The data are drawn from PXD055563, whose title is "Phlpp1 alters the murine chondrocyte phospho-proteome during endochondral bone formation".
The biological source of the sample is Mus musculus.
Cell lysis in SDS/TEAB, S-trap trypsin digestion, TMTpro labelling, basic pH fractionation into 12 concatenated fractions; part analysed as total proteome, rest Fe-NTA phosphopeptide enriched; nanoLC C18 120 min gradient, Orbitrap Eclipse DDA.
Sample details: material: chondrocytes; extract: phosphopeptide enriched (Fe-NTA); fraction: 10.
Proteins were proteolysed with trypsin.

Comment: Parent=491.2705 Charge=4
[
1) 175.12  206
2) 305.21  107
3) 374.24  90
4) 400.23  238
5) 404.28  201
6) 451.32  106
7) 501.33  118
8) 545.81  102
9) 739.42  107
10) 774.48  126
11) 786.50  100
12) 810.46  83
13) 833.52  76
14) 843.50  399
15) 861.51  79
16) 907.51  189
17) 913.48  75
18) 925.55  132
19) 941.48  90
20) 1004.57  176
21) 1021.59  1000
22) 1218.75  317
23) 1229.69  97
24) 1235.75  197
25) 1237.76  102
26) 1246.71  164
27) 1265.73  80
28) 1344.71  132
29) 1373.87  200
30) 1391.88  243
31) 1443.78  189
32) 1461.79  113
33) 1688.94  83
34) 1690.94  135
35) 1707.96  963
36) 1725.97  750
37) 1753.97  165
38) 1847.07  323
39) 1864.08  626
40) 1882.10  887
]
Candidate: [TMTpro]-VVDRS[Phospho]PPASLRPQR
How sure: 90%
Elemental formula: C75[13C]7H142N25[15N]2O26P | Mass error: -0.2 ppm | Explained intensity: 34% | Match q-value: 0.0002 | Protein: Tyrosyl-DNA phosphodiesterase 1 (Tdp1, Q8BJ37) | Organism: Mus musculus | Precursor neutral mass: 1961.053 Da | Residues whose order the peaks leave open: V2-R4, P6-R11, P12-Q13
Labelled peaks:
[
1) 175.12  206 "y1+"
2) 305.21  107 "cleaved tag"
3) 374.24  90 "unassigned"
4) 400.23  238 "y3+"
5) 404.28  201 "b1+"
6) 451.32  106 "unassigned"
7) 501.33  118 "unassigned"
8) 545.81  102 "y10-H3PO4++"
9) 739.42  107 "y6-NH3+"
10) 774.48  126 "b4+"
11) 786.50  100 "unassigned"
12) 810.46  83 "y7-NH3+"
13) 833.52  76 "unassigned"
14) 843.50  399 "b5-H3PO4+"
15) 861.51  79 "unassigned"
16) 907.51  189 "y8-NH3+"
17) 913.48  75 "a5+"
18) 925.55  132 "unassigned"
19) 941.48  90 "b5+"
20) 1004.57  176 "y9-NH3+"
21) 1021.59  1000 "y9+"
22) 1218.75  317 "unassigned"
23) 1229.69  97 "unassigned"
24) 1235.75  197 "unassigned"
25) 1237.76  102 "unassigned"
26) 1246.71  164 "y11-H3PO4+"
27) 1265.73  80 "unassigned"
28) 1344.71  132 "unassigned"
29) 1373.87  200 "unassigned"
30) 1391.88  243 "unassigned"
31) 1443.78  189 "unassigned"
32) 1461.79  113 "unassigned"
33) 1688.94  83 "unassigned"
34) 1690.94  135 "unassigned"
35) 1707.96  963 "unassigned"
36) 1725.97  750 "unassigned"
37) 1753.97  165 "unassigned"
38) 1847.07  323 "unassigned"
39) 1864.08  626 "unassigned"
40) 1882.10  887 "unassigned"
]